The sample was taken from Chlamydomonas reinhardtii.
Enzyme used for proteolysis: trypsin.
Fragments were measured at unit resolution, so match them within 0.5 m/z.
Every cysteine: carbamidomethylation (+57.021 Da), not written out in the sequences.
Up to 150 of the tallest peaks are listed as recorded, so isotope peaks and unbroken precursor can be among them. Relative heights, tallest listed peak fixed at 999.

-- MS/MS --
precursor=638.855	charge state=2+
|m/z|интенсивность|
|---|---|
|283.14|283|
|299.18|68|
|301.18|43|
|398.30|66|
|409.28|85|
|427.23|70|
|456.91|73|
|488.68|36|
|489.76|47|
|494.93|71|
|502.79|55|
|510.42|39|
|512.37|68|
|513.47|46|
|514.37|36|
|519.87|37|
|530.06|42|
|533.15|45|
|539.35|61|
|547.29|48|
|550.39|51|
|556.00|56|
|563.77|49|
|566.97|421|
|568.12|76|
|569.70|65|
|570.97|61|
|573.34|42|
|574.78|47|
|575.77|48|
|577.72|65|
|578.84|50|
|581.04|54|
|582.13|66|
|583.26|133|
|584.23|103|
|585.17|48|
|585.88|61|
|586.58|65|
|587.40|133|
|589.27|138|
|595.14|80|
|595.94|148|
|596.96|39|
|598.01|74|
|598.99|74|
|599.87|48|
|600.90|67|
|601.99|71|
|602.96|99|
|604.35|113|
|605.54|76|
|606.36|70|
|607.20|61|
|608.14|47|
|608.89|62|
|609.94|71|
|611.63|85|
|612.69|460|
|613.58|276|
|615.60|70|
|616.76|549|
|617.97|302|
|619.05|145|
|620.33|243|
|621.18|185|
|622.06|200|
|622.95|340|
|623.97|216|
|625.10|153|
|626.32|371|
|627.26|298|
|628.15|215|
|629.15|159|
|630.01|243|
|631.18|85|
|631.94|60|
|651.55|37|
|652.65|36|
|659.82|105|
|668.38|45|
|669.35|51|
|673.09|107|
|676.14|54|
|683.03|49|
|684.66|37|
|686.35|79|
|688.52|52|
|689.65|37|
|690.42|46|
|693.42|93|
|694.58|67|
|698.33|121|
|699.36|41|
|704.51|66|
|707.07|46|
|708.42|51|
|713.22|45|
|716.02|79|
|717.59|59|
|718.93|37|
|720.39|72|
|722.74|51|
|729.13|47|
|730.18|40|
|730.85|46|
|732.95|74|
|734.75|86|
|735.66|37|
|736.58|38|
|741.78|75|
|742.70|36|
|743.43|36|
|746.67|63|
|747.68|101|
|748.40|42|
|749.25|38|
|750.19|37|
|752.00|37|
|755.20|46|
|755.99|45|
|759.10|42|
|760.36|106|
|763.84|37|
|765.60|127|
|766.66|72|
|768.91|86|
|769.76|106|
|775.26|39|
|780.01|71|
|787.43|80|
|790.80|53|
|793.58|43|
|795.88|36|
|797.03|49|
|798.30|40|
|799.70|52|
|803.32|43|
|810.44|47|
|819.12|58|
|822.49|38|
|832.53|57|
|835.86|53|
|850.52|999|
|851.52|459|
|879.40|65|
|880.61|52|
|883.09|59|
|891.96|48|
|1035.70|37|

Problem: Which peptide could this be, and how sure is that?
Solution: SGPGKPGLAGGPPGK (secure, 99%)

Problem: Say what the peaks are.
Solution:
mz,ion
850.52,y10
851.52,y10 M+1
566.97,y13++
283.14,y3-H2O
630.01,precursor-H2O++
583.26,y7
765.60,b9
409.28,b5-H2O
766.66,b9 M+1
427.23,b5
299.18,b4
512.37,y6
398.30,y4
879.40,b11
301.18,y3
822.49,b10

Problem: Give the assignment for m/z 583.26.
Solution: The m/z 583.26 peak is y7, meaning the last 7 residues (AGGPPGK), charge 1+.